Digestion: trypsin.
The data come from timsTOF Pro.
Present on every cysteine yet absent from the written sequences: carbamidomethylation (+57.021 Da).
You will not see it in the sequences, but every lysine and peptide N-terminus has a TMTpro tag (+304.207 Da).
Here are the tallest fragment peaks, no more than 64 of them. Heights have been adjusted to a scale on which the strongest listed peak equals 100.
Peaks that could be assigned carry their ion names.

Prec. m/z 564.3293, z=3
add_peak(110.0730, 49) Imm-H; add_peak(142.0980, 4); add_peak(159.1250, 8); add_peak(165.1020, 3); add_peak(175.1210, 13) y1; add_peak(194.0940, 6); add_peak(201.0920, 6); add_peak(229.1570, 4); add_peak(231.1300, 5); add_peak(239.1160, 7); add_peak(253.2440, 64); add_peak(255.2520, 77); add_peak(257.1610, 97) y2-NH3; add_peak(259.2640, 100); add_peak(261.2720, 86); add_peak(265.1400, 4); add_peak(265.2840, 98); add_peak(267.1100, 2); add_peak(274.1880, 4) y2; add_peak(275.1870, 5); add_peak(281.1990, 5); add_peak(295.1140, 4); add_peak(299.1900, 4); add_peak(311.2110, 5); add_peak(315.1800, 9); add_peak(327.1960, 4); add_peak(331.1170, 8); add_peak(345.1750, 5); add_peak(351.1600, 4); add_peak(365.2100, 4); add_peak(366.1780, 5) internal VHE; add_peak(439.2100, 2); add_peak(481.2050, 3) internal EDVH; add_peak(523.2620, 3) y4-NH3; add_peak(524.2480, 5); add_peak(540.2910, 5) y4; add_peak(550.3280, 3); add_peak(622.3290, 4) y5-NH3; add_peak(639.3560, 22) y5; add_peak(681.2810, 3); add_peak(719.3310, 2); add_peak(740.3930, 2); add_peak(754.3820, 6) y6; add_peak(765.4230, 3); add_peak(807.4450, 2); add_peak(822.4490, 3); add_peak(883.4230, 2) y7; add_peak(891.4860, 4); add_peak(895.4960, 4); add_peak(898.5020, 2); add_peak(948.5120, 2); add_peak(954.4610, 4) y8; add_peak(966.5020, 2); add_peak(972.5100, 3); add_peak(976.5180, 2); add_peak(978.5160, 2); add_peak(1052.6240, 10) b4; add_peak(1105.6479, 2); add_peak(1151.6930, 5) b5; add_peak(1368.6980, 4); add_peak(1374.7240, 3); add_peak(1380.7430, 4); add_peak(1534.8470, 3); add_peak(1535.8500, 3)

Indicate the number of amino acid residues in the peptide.
9 residues long.

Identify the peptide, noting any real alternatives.
KAEDVHEVR
Est. probability: 99%

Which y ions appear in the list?
y1, y2, y4, y5, y6, y7 and y8.

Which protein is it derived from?
Pyruvate kinase (H671_4g13041, A0A098KXC0), residues 353 to 361 (shared; other genes: 2).